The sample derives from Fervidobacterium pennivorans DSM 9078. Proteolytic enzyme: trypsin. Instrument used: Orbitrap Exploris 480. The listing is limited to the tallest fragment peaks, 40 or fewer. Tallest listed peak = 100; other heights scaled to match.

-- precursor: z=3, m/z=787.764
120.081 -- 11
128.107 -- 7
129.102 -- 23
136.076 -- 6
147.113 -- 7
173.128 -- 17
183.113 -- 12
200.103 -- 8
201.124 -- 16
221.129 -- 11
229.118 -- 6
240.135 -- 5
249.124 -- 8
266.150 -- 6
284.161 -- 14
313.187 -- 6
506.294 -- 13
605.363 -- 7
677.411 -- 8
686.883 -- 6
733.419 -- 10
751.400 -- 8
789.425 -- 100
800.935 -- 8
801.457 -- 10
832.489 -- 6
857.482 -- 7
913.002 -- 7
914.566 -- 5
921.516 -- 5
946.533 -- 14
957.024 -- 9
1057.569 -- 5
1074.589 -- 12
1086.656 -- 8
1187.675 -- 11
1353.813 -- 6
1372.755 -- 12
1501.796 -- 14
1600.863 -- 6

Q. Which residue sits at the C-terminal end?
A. K, that is, lysine.

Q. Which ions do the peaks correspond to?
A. 129.102 -> y1-H2O | 173.128 -> a2 | 201.124 -> b2 | 284.161 -> b3-H2O | 1501.796 -> y14 | 946.533 -> y9 | 506.294 -> y5 | 1074.589 -> y10 | 183.113 -> b2-H2O | 1372.755 -> y13 | 120.081 -> Imm-F | 221.129 -> TF-CO internal | 1187.675 -> y11 | 733.419 -> y7 | 957.024 -> y18 2+ | 800.935 -> y15 2+ | 200.103 -> AQ internal | 249.124 -> TF internal | 751.400 -> y14 2+ | 913.002 -> y17-NH3 2+ | 857.482 -> y16 2+ | 605.363 -> y6 | 147.113 -> y1 | 832.489 -> y8 | 229.118 -> VE internal | 313.187 -> AQL internal | 686.883 -> y13 2+ | 1600.863 -> y15 | 1057.569 -> y10-NH3 | 921.516 -> y17 2+

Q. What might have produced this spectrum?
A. VTTFAQLVEGQLQNVQVSGSKK (99%)

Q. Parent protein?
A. Uncharacterized protein (Ferpe_0931, H9UBZ9), residues 103 to 124.

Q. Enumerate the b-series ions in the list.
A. b2.